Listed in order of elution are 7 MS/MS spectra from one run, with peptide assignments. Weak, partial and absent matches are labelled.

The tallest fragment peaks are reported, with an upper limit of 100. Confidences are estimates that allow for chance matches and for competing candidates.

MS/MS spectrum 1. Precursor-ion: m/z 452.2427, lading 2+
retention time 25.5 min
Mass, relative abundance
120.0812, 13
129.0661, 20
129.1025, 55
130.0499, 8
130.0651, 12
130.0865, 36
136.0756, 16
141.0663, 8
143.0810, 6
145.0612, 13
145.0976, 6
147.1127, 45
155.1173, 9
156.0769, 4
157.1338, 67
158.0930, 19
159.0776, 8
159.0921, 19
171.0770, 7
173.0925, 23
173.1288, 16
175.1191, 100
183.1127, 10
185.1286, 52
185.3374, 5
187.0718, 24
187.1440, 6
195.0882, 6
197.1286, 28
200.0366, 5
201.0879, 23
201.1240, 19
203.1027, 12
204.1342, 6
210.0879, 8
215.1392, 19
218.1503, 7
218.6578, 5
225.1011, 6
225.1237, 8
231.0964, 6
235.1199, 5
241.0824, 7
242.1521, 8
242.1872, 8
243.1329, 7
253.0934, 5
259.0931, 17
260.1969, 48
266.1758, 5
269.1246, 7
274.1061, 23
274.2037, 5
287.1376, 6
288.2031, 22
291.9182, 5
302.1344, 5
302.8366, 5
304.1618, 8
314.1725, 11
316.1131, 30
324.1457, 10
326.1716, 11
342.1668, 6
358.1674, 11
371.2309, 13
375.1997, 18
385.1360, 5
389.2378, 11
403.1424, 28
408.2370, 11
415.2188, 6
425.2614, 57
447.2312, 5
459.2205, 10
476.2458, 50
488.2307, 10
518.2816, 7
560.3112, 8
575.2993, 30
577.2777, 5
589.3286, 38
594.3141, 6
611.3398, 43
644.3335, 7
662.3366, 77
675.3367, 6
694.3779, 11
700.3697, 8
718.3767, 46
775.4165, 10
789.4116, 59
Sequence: GALSGEELK
Reliability: 0.99
Other contenders: n/a
Cleavages seen: 7 of 8; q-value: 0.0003
Matched peaks:
ion	m/z
y6	662.3366
y1-H2O	129.1025
y2	260.1969
y1	147.1127
y1-NH3	130.0865
y5	575.2993
b2	129.0661
y3-H2O	371.2309
y3	389.2378
y7	775.4165
y2-H2O	242.1872
b3	242.1521
y6-H2O	644.3335
y4	518.2816
y8-NH3^2+	415.2188
Looks chimeric with: IAEITAER (2+, m/z 451.75): y1 175.1191, b2 185.1286, y2 304.1618, b3 314.1725, y3 375.1997, y4 476.2458, y5 589.3286, y6 718.3767, y7 789.4116

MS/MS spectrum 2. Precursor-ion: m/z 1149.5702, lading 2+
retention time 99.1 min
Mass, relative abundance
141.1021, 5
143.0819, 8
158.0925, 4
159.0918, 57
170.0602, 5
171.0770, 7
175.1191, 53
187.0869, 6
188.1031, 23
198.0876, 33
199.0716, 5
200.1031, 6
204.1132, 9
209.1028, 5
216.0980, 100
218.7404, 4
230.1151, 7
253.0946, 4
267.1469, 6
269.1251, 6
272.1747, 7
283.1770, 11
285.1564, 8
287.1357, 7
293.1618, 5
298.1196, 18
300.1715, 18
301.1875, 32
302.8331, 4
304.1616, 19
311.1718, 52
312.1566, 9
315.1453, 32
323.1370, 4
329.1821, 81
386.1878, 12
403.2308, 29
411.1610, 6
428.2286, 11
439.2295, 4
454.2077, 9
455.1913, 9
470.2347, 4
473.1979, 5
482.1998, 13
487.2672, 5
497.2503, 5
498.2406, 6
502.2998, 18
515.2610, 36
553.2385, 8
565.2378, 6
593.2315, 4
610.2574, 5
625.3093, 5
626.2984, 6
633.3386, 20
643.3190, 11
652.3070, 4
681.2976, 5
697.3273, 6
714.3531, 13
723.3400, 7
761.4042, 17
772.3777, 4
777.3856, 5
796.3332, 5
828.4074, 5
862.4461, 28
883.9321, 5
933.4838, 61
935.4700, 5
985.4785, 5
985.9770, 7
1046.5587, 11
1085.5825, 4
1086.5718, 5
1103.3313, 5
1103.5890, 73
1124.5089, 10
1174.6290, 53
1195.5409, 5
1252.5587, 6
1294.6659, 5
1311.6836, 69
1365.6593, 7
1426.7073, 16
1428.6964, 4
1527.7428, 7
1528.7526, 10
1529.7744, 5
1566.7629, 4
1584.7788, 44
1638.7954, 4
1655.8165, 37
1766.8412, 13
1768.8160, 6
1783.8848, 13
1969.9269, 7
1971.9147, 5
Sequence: NTLWQAGTDHAGIATQMVVER
Reliability: 0.99
Other contenders: n/a
Cleavages seen: 19 of 20; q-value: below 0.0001
Matched peaks:
ion	m/z
b2	216.0980
b3	329.1821
y10	1103.5890
y12	1311.6836
y8	933.4838
Imm-W	159.0918
y1	175.1191
y11	1174.6290
b3-H2O	311.1718
y15	1584.7788
y16	1655.8165
b4	515.2610
b2-H2O	198.0876
internal-WQ	315.1453
a3	301.1875
y3	403.2308
y7	862.4461
a2	188.1031
y5	633.3386
y2	304.1616
y4	502.2998
internal-LW	300.1715
y6	761.4042
y13	1426.7073
b6	714.3531
y17-NH3	1766.8412
y17	1783.8848
internal-LWQ	428.2286
b5	643.3190
y9	1046.5587
b10	1124.5089
y14 isotope	1528.7526
b3-NH3	312.1566
y18	1969.9269
y18^2+ isotope	985.9770
internal-LW-CO	272.1747
y2-NH3	287.1357
b13	1365.6593
y14	1527.7428
internal-TQ	230.1151
b4-NH3	498.2406
b5-NH3	626.2984
b6-NH3	697.3273
internal-QA	200.1031
internal-GTDH	411.1610
b12	1252.5587
y17-NH3^2+	883.9321
b4-H2O	497.2503
y16^2+	828.4074
b11	1195.5409
b2-NH3	199.0716
y12-NH3	1294.6659
a4	487.2672
y10-NH3	1086.5718
b5-H2O	625.3093
internal-HA	209.1028
y18^2+	985.4785
internal-DH	253.0946
y16-NH3	1638.7954
y10-H2O	1085.5825
y1-NH3	158.0925
y15-H2O	1566.7629

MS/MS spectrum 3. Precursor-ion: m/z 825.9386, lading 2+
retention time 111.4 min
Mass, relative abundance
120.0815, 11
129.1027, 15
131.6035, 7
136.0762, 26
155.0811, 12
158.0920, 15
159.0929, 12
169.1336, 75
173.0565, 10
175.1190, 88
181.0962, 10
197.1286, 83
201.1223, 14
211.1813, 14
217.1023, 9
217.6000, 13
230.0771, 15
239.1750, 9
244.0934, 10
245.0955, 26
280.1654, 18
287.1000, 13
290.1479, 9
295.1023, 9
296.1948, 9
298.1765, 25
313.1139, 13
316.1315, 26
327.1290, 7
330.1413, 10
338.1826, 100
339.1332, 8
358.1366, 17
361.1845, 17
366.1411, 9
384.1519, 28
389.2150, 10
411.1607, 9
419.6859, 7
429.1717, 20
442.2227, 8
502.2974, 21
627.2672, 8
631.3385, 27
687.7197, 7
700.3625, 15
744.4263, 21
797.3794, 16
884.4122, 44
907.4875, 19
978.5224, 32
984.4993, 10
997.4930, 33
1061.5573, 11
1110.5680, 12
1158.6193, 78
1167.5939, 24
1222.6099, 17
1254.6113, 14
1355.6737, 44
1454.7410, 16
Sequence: VPVTSGLISAVSSDYR
Reliability: 0.99
Other contenders: n/a
Cleavages seen: 11 of 15; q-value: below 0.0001
Matched peaks:
ion	m/z
y2	338.1826
y1	175.1190
b2	197.1286
a2	169.1336
y8	884.4122
y13	1355.6737
y9	997.4930
Imm-Y	136.0762
internal-PVT	298.1765
y11	1167.5939
internal-PVT-H2O	280.1654
y7	797.3794
y14	1454.7410
y1-NH3	158.0920
y12	1254.6113
internal-VT	201.1223
y10	1110.5680
b3	296.1948
y5	627.2672

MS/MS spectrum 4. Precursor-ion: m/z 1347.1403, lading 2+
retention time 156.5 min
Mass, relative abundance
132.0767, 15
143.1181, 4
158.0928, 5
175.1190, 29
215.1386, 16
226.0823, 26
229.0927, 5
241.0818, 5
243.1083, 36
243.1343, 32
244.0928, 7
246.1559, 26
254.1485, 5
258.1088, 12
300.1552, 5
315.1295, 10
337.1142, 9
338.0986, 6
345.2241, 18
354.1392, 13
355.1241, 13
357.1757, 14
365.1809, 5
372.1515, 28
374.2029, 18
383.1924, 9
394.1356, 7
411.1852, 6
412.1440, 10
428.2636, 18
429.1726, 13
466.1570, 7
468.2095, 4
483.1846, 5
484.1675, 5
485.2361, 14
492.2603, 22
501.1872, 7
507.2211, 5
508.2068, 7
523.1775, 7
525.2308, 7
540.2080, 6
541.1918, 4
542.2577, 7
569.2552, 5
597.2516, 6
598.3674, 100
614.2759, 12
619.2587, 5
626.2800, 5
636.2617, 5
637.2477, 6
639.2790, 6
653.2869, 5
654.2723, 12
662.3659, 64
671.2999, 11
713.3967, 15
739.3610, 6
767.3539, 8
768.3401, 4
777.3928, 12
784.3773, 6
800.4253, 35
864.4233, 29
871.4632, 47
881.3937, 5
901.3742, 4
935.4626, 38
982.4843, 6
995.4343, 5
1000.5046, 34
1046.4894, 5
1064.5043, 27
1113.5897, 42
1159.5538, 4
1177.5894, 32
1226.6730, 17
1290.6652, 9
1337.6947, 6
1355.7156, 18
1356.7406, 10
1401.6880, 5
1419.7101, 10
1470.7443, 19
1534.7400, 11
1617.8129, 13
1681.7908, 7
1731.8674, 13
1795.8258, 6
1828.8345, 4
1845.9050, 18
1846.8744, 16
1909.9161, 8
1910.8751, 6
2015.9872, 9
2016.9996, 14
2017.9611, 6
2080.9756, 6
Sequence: IENQEGLNNFDEILEASDGIM(+15.99)VAR
Reliability: 0.99
Other contenders: n/a
Cleavages seen: 19 of 23; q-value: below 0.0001
Matched peaks:
ion	m/z
y6-CH4SO	598.3674
y6	662.3659
y9-CH4SO	871.4632
y11-CH4SO	1113.5897
y9	935.4626
y8-CH4SO	800.4253
y10-CH4SO	1000.5046
b2	243.1343
y11	1177.5894
y1	175.1190
y8	864.4233
internal-ENQ	372.1515
y10	1064.5043
y2	246.1559
y4	492.2603
y14-CH4SO	1470.7443
y13-CH4SO	1355.7156
y4-CH4SO	428.2636
y17-CH4SO	1845.9050
y3	345.2241
y12-CH4SO	1226.6730
a2	215.1386
y7-CH4SO	713.3967
b3	357.1757
b4	485.2361
y15-CH4SO	1617.8129
internal-ENQ-H2O	354.1392
internal-NQEG	429.1726
y7	777.3928
b6-NH3	654.2723
b5	614.2759
y14	1534.7400
b6	671.2999
y13	1419.7101
internal-QEG	315.1295
y12	1290.6652
b7-NH3	767.3539
b5-NH3	597.2516
b7	784.3773
y10-H2O	1046.4894
b8-NH3	881.3937
b6-H2O	653.2869
b9-NH3	995.4343
internal-EGL	300.1552
y1-NH3	158.0928
b4-NH3	468.2095

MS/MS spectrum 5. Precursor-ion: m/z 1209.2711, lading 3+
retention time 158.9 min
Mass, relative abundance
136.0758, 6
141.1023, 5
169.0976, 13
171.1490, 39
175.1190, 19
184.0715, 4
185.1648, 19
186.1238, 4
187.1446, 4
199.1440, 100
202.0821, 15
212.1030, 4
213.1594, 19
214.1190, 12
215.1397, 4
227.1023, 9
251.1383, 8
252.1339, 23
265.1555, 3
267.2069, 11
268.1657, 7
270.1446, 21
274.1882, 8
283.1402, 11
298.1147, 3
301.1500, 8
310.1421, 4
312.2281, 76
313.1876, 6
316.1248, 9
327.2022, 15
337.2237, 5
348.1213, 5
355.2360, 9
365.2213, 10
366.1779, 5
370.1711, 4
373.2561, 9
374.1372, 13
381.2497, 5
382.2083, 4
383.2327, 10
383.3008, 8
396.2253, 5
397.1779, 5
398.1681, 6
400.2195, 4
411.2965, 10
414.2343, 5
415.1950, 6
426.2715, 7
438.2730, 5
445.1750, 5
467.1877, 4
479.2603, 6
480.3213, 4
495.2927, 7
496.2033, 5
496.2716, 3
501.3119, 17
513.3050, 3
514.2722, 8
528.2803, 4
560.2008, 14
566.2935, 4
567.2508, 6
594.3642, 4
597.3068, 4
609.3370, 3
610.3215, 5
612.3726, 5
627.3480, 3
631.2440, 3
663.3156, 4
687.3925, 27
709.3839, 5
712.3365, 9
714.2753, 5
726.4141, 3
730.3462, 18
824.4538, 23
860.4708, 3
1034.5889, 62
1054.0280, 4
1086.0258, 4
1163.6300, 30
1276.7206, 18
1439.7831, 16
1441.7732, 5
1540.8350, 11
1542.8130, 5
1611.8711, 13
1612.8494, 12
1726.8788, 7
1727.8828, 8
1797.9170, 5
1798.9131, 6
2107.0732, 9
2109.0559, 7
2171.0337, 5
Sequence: VVLVNSNPATIMTDPEM(+15.99)ADATYIEPIHWQVVR
Reliability: 0.95
Other contenders: n/a
Cleavages seen: 20 of 31; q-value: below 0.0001
Matched peaks:
ion	m/z
b2	199.1440
b3	312.2281
y8	1034.5889
a2	171.1490
y9	1163.6300
y5	687.3925
internal-PAT-H2O	252.1339
y6	824.4538
internal-PAT	270.1446
internal-VL-CO	185.1648
internal-VL	213.1594
y1	175.1190
y10	1276.7206
y4	501.3119
y11	1439.7831
internal-LVN	327.2022
internal-NS	202.0821
internal-PEM(+15.99)AD	560.2008
internal-PA	169.0976
y13	1611.8711
internal-PEM(+15.99)	374.1372
internal-VN	214.1190
y12	1540.8350
internal-NPA	283.1402
b4	411.2965
y18-CH4SO	2107.0732
internal-PE	227.1023
internal-NSN	316.1248
y3	373.2561
internal-PATIM	514.2722
internal-VNS	301.1500
y2	274.1882
a4	383.3008
y14 isotope	1727.8828
internal-VLVN	426.2715
y14	1726.8788
internal-VNSN	415.1950
y15 isotope	1798.9131
Imm-Y	136.0758
y18	2171.0337
internal-MTD	348.1213
internal-LVNS	414.2343
b6	612.3726
internal-MTDP	445.1750
b7-NH3	709.3839
internal-PA-CO	141.1023
y15	1797.9170
internal-SNPA	370.1711
internal-NP	212.1030
y18^2+	1086.0258
internal-TI-CO	187.1446
internal-NS-H2O	184.0715
b6-H2O	594.3642
internal-VN-CO	186.1238
y18-CH4SO^2+	1054.0280
internal-TI	215.1397
internal-NSN-H2O	298.1147
b7	726.4141

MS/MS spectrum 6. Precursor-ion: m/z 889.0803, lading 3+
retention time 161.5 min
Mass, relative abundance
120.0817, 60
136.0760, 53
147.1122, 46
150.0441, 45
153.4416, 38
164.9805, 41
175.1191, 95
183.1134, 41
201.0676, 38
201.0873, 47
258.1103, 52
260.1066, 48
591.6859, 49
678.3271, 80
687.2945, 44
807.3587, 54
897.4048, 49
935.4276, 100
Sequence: MGAEAVQNLLQSMDLEQEC(+57.02)ETLR
Reliability: 0.60
Other contenders: n/a
Matched peaks:
ion	m/z
y7	935.4276
y1	175.1191
y5	678.3271
y6	807.3587
internal-EQ	258.1103
b9-NH3	897.4048
b3	260.1066
internal-AE	201.0873

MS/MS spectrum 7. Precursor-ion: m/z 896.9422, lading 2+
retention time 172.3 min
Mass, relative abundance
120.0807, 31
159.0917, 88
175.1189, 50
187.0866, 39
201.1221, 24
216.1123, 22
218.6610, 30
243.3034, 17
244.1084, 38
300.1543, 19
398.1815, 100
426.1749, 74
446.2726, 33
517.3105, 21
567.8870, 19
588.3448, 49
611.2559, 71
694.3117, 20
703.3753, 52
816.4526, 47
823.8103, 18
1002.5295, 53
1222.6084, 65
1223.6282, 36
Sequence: QAGWQGYWIDAASALR
Reliability: 0.99
Other contenders: n/a
Cleavages seen: 8 of 15; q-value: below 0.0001
Matched peaks:
ion	m/z
Imm-W	159.0917
b4-NH3	426.1749
b6-NH3	611.2559
y11	1222.6084
y9	1002.5295
y7	703.3753
y1	175.1189
y6	588.3448
y8	816.4526
internal-GW	244.1084
y4	446.2726
internal-GW-CO	216.1123
y5	517.3105
internal-IDA	300.1543

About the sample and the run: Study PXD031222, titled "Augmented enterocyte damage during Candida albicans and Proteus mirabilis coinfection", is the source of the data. Species in the dataset: Candida albicans and Proteus mirabilis HI4320. Pellets were bead-beaten in SDS lysis buffer; supernatants were concentrated on C4 SPE. Proteins were reduced, alkylated, acetone-precipitated and digested with trypsin/LysC. Nano-LC on a 50 cm C18 column, positive ESI, Q Exactive HF data-dependent Top15 HCD, label-free. Conditions of this sample: strain: HI4320; medium: KBM cell culture medium; treatment: none (unconditioned medium); time: 5 h. Enzymatic digestion was performed using trypsin. For these measurements the instrument was Q Exactive HF.